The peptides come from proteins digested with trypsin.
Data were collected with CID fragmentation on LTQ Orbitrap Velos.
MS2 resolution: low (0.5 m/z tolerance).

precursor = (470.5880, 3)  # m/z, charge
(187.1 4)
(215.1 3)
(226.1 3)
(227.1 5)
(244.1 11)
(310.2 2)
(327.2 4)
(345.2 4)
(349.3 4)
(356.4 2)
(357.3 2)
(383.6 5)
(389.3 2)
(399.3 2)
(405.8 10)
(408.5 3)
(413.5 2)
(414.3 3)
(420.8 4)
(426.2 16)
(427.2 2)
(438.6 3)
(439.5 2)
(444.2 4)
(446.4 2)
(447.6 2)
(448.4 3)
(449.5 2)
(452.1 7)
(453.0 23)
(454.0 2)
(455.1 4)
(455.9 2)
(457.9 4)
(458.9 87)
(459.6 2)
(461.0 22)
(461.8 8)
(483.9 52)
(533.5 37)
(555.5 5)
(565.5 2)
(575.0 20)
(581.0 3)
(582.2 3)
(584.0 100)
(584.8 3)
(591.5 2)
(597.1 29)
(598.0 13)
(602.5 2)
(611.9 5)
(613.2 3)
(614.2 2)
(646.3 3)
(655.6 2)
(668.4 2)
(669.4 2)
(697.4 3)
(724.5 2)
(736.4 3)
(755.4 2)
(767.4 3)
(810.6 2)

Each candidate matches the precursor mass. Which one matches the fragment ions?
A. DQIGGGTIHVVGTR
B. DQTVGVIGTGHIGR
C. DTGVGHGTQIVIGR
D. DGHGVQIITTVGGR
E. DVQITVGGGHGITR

(B)
In terms of matched b and y ions, the counts are 5 for A, 11 for B, 6 for C, 3 for D and 8 for E.

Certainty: 0.99
Identified fragments:
- y12++, 584.0
- y10++, 483.9
- y11++ or b11++, 533.5
- y12-H2O++, 575.0
- b4-H2O, 426.2
- b2, 244.1
- y8++, 405.8
- b4, 444.2
- y7, 697.4
- b2-H2O, 226.1
- y8, 810.6